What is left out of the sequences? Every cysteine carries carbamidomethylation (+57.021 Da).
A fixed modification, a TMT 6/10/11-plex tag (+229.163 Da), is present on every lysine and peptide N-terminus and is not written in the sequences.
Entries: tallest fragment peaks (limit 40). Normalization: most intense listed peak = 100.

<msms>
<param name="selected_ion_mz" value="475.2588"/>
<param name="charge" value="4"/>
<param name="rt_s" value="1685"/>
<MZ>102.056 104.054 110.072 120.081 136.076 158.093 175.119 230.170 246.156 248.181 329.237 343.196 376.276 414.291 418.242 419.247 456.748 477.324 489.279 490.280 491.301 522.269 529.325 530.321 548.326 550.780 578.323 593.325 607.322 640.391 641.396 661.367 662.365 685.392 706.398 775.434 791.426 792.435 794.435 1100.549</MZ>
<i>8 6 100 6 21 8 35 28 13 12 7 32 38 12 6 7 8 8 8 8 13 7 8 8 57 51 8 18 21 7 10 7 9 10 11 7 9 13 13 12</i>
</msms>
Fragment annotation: 376.28 -> y1 +K | 491.30 -> y2 +D | 246.16 -> y2++ | 548.33 -> y3 +G | 343.20 -> y4++ +H | 456.75 -> b6++ | 522.27 -> b7++ +M | 1100.55 -> b8 +G | 550.78 -> b8++ | 607.32 -> b9++ +I | 419.25 -> y6-H2O++ | 530.32 -> a3 | 104.05 -> imm M | 110.07 -> imm H | 230.17 -> whole tag
Call: RDGWPAMGIHGDK
Est. probability: 99%
Alternative assignments: none found
Modifications: only the fixed ones
Elemental formula: C78[13C]8H134N22[15N]2O22S
Share of listed intensity explained: 60%
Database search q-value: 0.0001
Precursor neutral mass: 1897.006 Da

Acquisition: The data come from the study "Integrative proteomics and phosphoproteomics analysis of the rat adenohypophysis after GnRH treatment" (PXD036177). Sample source (organism): Rattus norvegicus. The sample: material: adenohypophysis; multiplexed conditions: negative control and GnRH (gonadorelin) treated. Protein cleavage by trypsin. Precursors were fragmented using HCD; instrument: Q Exactive HF.